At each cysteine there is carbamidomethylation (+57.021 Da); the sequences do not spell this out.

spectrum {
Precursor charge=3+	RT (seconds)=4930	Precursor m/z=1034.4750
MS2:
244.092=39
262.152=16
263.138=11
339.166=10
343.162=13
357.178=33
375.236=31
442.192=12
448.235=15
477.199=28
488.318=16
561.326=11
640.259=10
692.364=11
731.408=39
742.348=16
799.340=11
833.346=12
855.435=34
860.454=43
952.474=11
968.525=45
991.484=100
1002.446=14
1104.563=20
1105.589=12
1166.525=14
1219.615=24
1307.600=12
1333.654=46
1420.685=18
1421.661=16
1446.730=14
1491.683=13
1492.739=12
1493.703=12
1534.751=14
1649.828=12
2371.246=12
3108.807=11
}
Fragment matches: 991.48 y8; 1333.65 y11; 860.45 y7; 731.41 y6; 244.09 b2; 357.18 b3; 375.24 y3; 477.20 int(PTYD); 1219.62 y10; 1104.56 y9; 1420.69 y24-H2O++; 488.32 y4; 262.15 y2; 1446.73 y12; 343.16 int(LND); 640.26 int(PTYDY); 339.17 b3-H2O
First choice: QDLPTYDYWGTNNSLNDIMENEILSR
Est. probability: 0.90
Formula: C134H201N35O48S
Calculated monoisotopic mass: 3100.4084 Da
Cleavages seen: 12 of 25
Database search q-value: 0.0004
Neutral mass: 3100.403 Da

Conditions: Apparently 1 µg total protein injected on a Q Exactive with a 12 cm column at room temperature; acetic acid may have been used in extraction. The protease here was trypsin. Spectra were acquired by HCD fragmentation.